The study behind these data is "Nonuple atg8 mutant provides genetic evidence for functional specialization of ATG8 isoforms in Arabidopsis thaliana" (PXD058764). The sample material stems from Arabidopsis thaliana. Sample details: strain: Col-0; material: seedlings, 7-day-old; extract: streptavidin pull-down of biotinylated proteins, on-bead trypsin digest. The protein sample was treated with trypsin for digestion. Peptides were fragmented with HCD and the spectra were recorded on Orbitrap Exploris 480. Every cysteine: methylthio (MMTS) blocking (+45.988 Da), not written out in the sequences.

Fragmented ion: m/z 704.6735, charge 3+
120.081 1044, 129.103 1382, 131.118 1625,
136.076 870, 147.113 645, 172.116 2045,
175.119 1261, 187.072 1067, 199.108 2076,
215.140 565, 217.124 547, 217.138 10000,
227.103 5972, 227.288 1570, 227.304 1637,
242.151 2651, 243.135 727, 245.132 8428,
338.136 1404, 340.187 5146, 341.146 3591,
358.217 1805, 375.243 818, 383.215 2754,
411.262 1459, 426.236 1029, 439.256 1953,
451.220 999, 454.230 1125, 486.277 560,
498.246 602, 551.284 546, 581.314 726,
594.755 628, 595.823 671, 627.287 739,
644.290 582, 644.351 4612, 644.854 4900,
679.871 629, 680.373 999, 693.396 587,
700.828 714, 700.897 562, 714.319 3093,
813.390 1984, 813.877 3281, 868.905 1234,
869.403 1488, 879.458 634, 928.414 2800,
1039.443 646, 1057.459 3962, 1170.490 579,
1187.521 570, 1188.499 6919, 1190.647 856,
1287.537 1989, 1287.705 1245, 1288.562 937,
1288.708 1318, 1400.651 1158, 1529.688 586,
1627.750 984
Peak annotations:
175.12  y1 +R
383.22  y3 +HA
498.25  y4 +D
627.29  y5 +Q[Deamidated]
714.32  y6 +S
813.39  y7 +V
928.41  y8 +D
1057.46  y9 +E
1188.50  y10 +M
594.76  y10++
644.29  y11++ +V
1400.65  y12 +L
700.83  y12++
1529.69  y13 +E
813.88  y14++ +P
245.13  b2 +ML
358.22  b3 +L
486.28  b4 +Q
1039.44  y9-H2O
1170.49  y10-H2O
868.91  y15-H2O++
217.14  a2
199.11  PE-CO internal
215.14  EL-CO internal
227.10  PE internal
242.15  LQ internal
243.14  EL internal
340.19  PEL internal
439.26  PELV internal
869.40  y15-H2O++ iso1
Putative peptide: MLLQPELVMEDVSQ[Deamidated]DHAR (almost certain)
Molecular formula: C89H146N24O31S2 | Mass error: -1.9 ppm | Share of listed intensity explained: 62% | Bond coverage: 15 of 17 | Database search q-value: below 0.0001 | Measured neutral mass: 2110.999 Da